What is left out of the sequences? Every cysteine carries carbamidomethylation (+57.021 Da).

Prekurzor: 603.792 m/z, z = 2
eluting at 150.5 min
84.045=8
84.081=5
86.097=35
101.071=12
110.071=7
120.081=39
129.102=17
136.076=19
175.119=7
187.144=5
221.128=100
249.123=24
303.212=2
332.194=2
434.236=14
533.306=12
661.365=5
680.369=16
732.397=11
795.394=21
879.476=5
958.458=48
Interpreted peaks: 120.08 [imm F] | 136.08 [imm Y] | 175.12 [y1] | 221.13 [a2] | 249.12 [b2] | 434.24 [y4] | 533.31 [y5] | 680.37 [y6] | 795.39 [y7] | 958.46 [y8]
Best match: TFYDFVATSR [0.99]
PTMs: none
Elemental formula: C56H79N13O17
Calculated mass: 1205.5717 Da
Share of listed intensity explained: 73%
Bonds covered: 6 of 9
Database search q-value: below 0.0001
Organism: Pseudomonas putida

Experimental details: Species of origin: Pseudomonas putida KT2440. Sample details: strain: PaW85 (KT2440 isogenic); material: whole cells; genotype: wild type; medium: M9 glucose + casamino acids; time: mid-log phase. Cleavage enzyme: trypsin. The instrument was LTQ Orbitrap XL.